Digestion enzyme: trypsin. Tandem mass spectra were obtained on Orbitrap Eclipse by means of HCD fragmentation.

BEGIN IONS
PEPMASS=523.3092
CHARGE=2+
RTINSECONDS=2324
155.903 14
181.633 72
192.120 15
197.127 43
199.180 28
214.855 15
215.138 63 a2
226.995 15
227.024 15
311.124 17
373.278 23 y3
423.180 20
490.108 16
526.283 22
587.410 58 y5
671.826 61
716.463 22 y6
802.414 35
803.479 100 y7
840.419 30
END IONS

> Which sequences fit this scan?
ELSETILLK - 99%

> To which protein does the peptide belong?
Actin-related protein 5 (ARP5, P53946), residues 640 to 648.

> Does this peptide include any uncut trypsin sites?
None present.